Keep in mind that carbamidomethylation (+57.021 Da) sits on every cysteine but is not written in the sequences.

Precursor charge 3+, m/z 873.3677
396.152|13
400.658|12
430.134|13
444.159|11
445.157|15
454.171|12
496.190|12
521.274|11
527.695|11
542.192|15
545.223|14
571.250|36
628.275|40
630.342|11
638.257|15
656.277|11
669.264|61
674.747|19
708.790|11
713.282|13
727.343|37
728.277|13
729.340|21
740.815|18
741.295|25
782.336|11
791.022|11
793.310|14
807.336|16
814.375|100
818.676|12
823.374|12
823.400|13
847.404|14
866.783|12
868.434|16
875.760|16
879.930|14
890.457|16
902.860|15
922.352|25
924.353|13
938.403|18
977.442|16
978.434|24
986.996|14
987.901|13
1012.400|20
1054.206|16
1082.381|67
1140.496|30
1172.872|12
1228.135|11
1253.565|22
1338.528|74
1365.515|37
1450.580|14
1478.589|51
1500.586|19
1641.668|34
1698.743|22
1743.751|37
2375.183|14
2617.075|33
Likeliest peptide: NACHYFECPWLYYSVGTCYK, probability 99%
Formula: C120H160N28O33S3 | Share of listed intensity explained: 41% | Backbone bonds with an ion: 10 of 19 | Residues the ladder does not order: N1-F6, P9-W10, T17-K20
Assigned peaks:
y7: 814.375
b8: 1082.381
b11: 1478.589
y5: 628.275
y6: 727.343
b10: 1365.515
y4: 571.250
b12: 1641.668
y9: 1140.496
b7: 922.352
y15-17(2+): 978.434
y10: 1253.565
b10-17(2+): 674.747
y8: 977.442
b13(2+): 902.860
b6: 793.310

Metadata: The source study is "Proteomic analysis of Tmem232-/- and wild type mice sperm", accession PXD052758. Sample organism: Mus musculus. Sample details: material: sperm from caudal epididymis; time: 8 weeks old; multiplexed genotypes: Tmem232 knockout and wild type. Protease used: trypsin. Mass spectrometer used: timsTOF Pro. Peaks come from MaxQuant's processed lists, in which most multiply charged fragments are given as 1+.